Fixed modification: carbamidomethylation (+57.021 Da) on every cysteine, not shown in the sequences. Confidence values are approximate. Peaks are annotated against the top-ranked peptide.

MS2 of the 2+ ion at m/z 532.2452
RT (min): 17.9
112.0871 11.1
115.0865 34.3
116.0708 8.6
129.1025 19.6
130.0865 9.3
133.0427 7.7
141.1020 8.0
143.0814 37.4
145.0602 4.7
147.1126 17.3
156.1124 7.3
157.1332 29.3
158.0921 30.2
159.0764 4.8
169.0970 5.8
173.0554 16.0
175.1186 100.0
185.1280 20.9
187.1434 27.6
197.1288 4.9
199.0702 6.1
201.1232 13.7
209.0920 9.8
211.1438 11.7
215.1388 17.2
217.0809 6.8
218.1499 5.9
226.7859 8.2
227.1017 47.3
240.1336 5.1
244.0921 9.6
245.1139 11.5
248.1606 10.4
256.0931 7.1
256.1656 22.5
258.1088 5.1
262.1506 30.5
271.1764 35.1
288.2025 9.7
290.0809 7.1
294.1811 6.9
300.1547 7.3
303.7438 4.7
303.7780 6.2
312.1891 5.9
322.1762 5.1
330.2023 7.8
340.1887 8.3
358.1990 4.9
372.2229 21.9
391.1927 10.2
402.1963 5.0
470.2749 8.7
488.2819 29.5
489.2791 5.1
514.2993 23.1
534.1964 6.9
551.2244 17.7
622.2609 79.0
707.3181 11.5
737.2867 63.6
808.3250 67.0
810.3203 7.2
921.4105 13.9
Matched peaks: 175.1186 -> y1 +R | 262.1506 -> y2 +S | 391.1927 -> y3 +E | 551.2244 -> y4 +C | 622.2609 -> y5 +A | 737.2867 -> y6 +D | 808.3250 -> y7 +A | 921.4105 -> y8 +L | 143.0814 -> b2 +AA | 256.1656 -> b3 +L | 158.0921 -> y1-NH3 | 534.1964 -> y4-NH3 | 115.0865 -> a2 | 157.1332 -> internal-AL-CO | 185.1280 -> internal-AL | 199.0702 -> internal-ES-H2O | 217.0809 -> internal-ES | 258.1088 -> internal-ADA | 290.0809 -> internal-CE | 300.1547 -> internal-LAD | 112.0871 -> R-NH3 immonium | 133.0427 -> C(cam) immonium
Putative peptide: AALADACESR
Confidence: 99%
Molecular formula: C41H70N14O17S
Calculated mass: 1062.4764 Da
Precursor mass error: -0.5 ppm
Share of listed intensity explained: 55%
Bond coverage: 8 of 9
Protein: Signal recognition particle subunit SRP72 (Srp72, Q5BHY9)
Protein positions: 281-290
Protein's organism: Drosophila melanogaster
Order not shown by the fragments: none

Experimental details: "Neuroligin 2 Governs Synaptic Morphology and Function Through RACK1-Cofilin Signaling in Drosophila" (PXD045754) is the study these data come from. The sample comes from Drosophila melanogaster. The sample: extract: affinity pull-down. For digestion, trypsin was used. Instrument: Q Exactive; fragmentation: HCD.